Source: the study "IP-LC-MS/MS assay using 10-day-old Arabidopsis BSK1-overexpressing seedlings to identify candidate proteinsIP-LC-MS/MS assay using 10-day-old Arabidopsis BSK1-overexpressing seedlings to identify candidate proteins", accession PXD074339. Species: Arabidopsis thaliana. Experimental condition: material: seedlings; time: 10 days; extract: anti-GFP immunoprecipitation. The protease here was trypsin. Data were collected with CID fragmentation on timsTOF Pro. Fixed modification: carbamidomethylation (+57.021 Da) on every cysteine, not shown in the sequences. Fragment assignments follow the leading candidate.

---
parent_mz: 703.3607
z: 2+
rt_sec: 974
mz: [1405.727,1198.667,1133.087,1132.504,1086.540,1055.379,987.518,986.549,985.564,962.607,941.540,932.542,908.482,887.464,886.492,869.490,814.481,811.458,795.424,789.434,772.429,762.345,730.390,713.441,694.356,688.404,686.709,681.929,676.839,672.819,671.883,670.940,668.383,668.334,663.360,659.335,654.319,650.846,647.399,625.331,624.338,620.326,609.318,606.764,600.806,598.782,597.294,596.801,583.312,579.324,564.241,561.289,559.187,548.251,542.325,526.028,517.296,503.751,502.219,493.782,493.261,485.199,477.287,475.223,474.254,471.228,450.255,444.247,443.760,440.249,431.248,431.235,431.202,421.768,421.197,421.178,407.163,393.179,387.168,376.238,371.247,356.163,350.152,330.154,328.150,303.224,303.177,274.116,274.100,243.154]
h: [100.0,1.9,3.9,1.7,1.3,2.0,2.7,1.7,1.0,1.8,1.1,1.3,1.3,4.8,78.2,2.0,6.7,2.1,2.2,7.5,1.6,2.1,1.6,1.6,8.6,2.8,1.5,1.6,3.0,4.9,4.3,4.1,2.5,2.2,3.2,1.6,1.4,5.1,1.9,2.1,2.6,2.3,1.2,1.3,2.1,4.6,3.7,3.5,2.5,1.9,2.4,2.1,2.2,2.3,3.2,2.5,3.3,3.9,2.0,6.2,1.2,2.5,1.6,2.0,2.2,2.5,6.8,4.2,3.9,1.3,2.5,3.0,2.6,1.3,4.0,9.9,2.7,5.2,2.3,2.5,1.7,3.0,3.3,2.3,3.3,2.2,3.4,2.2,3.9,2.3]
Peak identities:
m/z 303.177: y2 +QR
m/z 431.235: y3 +Q
m/z 789.434: y6 +TKE
m/z 886.492: y7 +P
m/z 985.564: y8 +V
m/z 624.338: y10²⁺ +DF
m/z 274.100: b3 +ASD
m/z 421.178: b4 +F
m/z 659.335: y11-NH3²⁺
m/z 393.179: a4
m/z 694.356: prec-H2O²⁺
Interpretation: ASDFVPTKEQQR (strong, 95%)
Precursor mass error: +5.1 ppm | Intensity explained: 29% | Cleavages seen: 7 of 11 | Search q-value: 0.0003 | Observed mass: 1404.707 Da